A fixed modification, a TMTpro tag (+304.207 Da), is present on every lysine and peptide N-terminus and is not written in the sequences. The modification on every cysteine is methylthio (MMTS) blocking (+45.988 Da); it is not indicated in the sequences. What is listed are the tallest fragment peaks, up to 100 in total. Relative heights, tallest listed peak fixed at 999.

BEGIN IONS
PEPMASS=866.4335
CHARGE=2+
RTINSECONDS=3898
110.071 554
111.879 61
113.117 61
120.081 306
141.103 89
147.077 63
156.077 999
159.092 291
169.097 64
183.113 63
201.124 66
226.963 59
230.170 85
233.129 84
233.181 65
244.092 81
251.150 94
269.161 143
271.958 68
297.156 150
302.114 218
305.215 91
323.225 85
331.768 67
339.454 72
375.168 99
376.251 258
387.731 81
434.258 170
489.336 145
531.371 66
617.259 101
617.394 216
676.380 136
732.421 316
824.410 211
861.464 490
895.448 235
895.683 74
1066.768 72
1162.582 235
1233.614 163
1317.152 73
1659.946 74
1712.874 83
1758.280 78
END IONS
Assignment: ALQDEWDAVMLH (0.99)
Chemical formula: C71[13C]7H119N17[15N]2O23S; Intensity explained: 55%; Bonds covered: 8 of 11; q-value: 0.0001; From protein: Pre-mRNA-processing factor 19 (PRPF19, Q9UMS4); Protein positions: 77-88; Organism: Homo sapiens; Observed mass: 1730.852 Da
Assigned peaks:
156.077	y(1)
110.071	Imm-H
861.464	b(5)
732.421	b(4)
159.092	Imm-W
376.251	b(1)
302.114	int WD
617.394	b(3)
1233.614	b(8)
489.336	b(2)
269.161	y(2)
251.150	y(2)-H2O
305.215	tag ion
244.092	int QD

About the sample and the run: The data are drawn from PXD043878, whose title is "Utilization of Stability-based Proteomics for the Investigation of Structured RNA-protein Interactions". Organism: Homo sapiens. Sample conditions: strain: LNCaP; material: nuclear lysate. The peptides result from digestion with trypsin. Run on Orbitrap Exploris 480, fragmented with HCD.